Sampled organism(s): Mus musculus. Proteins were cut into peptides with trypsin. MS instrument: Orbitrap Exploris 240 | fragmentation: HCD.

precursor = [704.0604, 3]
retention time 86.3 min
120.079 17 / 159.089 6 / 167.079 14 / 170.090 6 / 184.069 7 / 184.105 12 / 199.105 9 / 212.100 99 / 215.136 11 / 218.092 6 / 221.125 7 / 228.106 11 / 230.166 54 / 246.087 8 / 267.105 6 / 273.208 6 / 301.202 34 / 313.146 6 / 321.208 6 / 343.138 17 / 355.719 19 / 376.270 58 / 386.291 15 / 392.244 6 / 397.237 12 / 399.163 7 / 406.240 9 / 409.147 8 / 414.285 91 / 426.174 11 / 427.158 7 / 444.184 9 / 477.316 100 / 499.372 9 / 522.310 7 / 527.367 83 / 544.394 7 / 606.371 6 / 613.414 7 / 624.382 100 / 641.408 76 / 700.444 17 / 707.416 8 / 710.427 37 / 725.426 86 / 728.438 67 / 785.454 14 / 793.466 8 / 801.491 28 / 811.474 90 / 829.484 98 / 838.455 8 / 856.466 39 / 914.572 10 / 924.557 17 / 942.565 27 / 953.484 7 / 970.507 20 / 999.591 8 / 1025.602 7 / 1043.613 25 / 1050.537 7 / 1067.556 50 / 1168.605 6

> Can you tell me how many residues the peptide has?
15 residues long.

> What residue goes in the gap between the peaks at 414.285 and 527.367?
The observed gap, 113.082, agrees with the residue mass of leucine or isoleucine (L/I), 113.084.

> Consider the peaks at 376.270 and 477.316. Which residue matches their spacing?
The residue mass of threonine (T) is 101.048, which matches the gap of 101.046.

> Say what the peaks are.
mz,ion
376.270,y1
477.316,y2
624.382,y3
725.426,y4
856.466,y5
970.507,y6
1067.556,y7
1168.605,y8
301.202,b1
414.285,b2
527.367,b3
641.408,b4
728.438,b5
829.484,b6
942.565,b7
1043.613,b8
606.371,y3-18
707.416,y4-18
838.455,y5-18
953.484,y6-17
1050.537,y7-17
710.427,b5-18
811.474,b6-18
924.557,b7-18
1025.602,b8-18
273.208,a1
386.291,a2
499.372,a3
613.414,a4
700.444,a5
801.491,a6
914.572,a7
184.105,int. PN-28
199.105,int. TP
212.100,int. PN
215.136,int. TI
218.092,int. NM-28
246.087,int. NM
313.146,int. TPN
343.138,int. PNM
444.184,int. TPNM
120.079,F immonium
230.166,tag ion

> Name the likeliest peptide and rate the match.
[TMT6plex]-AIINSTITPNMTFTK[TMT6plex] - confident, 99%

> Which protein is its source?
Homer protein homolog 1 (Homer1, Q9Z2Y3), residues 55 to 69.

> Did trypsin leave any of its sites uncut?
The peptide contains none.

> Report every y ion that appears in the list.
y1, y2, y3, y4, y5, y6, y7 and y8.

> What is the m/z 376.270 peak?
The peak at m/z 376.270 is the ion y1, which here means the last residue (K), charge 1+.